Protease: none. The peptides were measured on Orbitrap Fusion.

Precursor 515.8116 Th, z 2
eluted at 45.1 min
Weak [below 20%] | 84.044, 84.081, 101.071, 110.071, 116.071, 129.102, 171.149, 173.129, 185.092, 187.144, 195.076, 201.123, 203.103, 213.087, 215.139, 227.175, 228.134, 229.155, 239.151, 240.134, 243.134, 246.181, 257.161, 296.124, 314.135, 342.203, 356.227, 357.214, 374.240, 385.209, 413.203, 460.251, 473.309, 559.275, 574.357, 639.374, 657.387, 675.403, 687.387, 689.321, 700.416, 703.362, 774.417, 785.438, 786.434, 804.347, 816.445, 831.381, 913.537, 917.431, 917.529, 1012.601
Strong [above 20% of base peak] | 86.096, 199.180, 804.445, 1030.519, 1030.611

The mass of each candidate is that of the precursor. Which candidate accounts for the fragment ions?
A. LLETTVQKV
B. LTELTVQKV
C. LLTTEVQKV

Candidate A: LLETTVQKV. Matched b and y ions per candidate: 11 for A, 9 for B and 9 for C.

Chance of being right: 99%
What each peak is: 1030.611 precursor; 86.096 immonium L/I; 804.445 y7; 199.180 a2; 227.175 b2; 675.403 y6; 913.537 b8; 917.529 y8; 786.434 y7-18; 246.181 y2; 357.214 y3-17; 374.240 y3; 356.227 y3-18; 84.081 immonium K-17; 574.357 y5; 785.438 b7; 101.071 immonium Q; 473.309 y4; 84.044 immonium E-18; 229.155 y2-17; 657.387 b6; 639.374 b6-18
Likely co-fragmented peptide: ILDNDGDRL (2+), giving 342.203 b3; 460.251 y4; 689.321 y6; 804.347 y7; 917.431 y8